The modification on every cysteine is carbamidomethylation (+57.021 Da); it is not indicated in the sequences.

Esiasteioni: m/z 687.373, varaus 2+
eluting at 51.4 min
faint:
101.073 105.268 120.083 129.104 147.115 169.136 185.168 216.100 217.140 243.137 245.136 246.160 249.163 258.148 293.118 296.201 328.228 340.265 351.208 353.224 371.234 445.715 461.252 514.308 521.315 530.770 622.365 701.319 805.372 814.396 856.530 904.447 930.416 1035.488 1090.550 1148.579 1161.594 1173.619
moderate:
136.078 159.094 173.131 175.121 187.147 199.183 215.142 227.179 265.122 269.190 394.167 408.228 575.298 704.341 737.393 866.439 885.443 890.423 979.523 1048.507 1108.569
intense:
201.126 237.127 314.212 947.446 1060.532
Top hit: SLILGWENSQAR
Chance of being right: 0.99
Molecular formula: C60H96N18O19; Share of listed intensity explained: 53%; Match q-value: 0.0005; Protein: Monooxygenase (BTBSAS_90075, A0A1D2KYR8); Location: 114-125; Protein's organism: Brochothrix thermosphacta; Termini: one end was not made by the enzyme
Peak identities: 175.121 is y(1), 246.160 is y(2), 461.252 is y(4), 575.298 is y(5), 704.341 is y(6), 890.423 is y(7), 445.715 is y(7)^2, 947.446 is y(8), 1060.532 is y(9), 530.770 is y(9)^2, 1173.619 is y(10), 201.126 is b(2), 314.212 is b(3), 930.416 is y(8)-NH3, 296.201 is b(3)-H2O, 173.131 is a(2), 199.183 is internal LI-CO, 216.100 is internal SQ, 227.179 is internal LI, 340.265 is internal LIL, 101.073 is imm. Q, 159.094 is imm. W

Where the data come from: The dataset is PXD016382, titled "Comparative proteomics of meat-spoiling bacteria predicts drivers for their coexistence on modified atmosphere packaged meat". Sample conditions: material: bacterial cells; medium: meat simulation medium; time: exponential growth phase. The proteins were cleaved with trypsin. Spectra were acquired by HCD fragmentation; the instrument was Q Exactive HF-X.